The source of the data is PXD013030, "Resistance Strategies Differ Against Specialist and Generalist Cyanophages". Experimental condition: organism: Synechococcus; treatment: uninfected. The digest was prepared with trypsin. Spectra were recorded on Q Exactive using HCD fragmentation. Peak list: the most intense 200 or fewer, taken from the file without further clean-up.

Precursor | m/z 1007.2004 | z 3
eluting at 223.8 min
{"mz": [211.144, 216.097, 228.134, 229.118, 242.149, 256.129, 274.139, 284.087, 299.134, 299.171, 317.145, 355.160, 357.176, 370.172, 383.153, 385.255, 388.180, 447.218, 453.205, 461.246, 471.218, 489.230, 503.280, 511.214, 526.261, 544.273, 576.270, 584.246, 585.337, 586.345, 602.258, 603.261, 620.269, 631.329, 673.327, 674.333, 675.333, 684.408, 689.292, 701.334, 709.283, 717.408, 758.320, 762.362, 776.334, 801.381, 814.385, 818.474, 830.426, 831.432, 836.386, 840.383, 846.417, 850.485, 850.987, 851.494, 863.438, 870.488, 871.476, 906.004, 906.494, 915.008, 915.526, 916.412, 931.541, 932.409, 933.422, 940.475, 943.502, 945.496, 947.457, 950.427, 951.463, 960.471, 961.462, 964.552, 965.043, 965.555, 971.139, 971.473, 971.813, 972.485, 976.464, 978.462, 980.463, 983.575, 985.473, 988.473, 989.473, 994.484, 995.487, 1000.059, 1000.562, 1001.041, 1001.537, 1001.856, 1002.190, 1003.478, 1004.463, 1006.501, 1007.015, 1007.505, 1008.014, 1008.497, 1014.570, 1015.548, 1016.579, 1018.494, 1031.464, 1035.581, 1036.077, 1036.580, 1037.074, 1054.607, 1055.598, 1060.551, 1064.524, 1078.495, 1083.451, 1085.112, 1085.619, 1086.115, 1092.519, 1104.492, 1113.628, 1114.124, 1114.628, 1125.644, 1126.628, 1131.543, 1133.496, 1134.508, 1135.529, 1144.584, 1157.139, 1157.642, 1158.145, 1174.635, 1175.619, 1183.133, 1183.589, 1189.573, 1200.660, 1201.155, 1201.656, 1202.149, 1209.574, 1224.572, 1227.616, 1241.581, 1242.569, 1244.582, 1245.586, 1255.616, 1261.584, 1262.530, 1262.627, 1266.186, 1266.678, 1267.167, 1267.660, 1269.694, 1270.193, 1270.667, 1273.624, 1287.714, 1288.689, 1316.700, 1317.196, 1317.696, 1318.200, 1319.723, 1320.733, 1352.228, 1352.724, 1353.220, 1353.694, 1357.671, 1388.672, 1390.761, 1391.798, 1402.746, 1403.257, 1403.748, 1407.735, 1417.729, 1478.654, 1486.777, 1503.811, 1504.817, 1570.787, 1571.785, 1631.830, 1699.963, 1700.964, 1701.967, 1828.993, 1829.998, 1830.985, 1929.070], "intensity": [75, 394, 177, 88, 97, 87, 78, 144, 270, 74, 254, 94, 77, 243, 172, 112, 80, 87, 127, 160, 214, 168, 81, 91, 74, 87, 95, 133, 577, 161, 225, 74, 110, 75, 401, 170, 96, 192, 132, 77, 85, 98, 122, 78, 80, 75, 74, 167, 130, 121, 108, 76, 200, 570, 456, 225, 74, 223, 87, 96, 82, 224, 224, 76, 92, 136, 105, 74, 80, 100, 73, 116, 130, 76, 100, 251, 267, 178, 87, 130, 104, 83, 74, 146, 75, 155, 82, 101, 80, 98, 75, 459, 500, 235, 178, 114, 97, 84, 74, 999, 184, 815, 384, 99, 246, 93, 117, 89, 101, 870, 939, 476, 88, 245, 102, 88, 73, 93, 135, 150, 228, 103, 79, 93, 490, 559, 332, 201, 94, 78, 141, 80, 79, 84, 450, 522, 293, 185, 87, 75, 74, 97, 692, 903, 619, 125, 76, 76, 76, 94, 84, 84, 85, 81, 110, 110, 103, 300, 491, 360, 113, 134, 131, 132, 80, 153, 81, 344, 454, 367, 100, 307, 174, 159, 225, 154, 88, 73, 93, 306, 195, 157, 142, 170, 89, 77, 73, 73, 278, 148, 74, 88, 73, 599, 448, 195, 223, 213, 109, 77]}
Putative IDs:
1. SQTATMSSGVAAVEPVIAGHAALWVPLAER, 90%
Share of listed intensity explained: 57% | Bonds covered: 21 of 29 | Observed mass: 3018.579 Da
Ion assignments: y20^2+ isotope 1036.08; y24^2+ isotope 1201.16; y20^2+ 1035.58; y24^2+ 1200.66; y24^2+ 2nd isotope 1201.66; y16 1699.96; y5 585.34; y16^2+ 850.49; y22^2+ isotope 1114.12; y23^2+ isotope 1157.64; y19^2+ isotope 1000.56; y25^2+ isotope 1266.68; y22^2+ 1113.63; y20^2+ 2nd isotope 1036.58; y19^2+ 1000.06; y16^2+ isotope 850.99; y26^2+ isotope 1317.20; y23^2+ 1157.14; y16 isotope 1700.96; b2 216.10; y26^2+ 2nd isotope 1317.70; y26^2+ 1316.70; y22^2+ 2nd isotope 1114.63; y12 1319.72; y13 1390.76; y25^2+ 1266.19; y23^2+ 2nd isotope 1158.15; b3-H2O 299.13; b3 317.15; y18^2+ 964.55; y9 1054.61; b4-H2O 370.17; y21^2+ isotope 1085.62; y27^2+ isotope 1352.72; y16^2+ 2nd isotope 851.49; b6-H2O 602.26; y17^2+ 915.01; y17 1828.99; y7 870.49; b5-H2O 471.22; y17 isotope 1830.00; y10 1125.64; y16 2nd isotope 1701.97; y6 684.41; internal-GVA 228.13; y12 isotope 1320.73; y28^2+ 2nd isotope 1403.75; b5 489.23; y5 isotope 586.35; y27^2+ 1352.23; y28^2+ 1402.75; y8 983.58; y27^2+ 2nd isotope 1353.22; y21^2+ 1085.11; y28^2+ isotope 1403.26; b10-H2O 932.41; b7-H2O 689.29; y24^2+ 3rd isotope 1202.15; b10 950.43; b6 620.27; y21^2+ 2nd isotope 1086.12; y26^2+ 3rd isotope 1318.20; internal-VAA 242.15; y17-H2O^2+ 906.00; y20^2+ 3rd isotope 1037.07; internal-VE 229.12; internal-TAT-H2O 256.13; y17-NH3^2+ 906.49; b4 388.18; b8-H2O 776.33; internal-TAT 274.14; internal-PL 211.14; internal-GVAA 299.17; b6-H2O isotope 603.26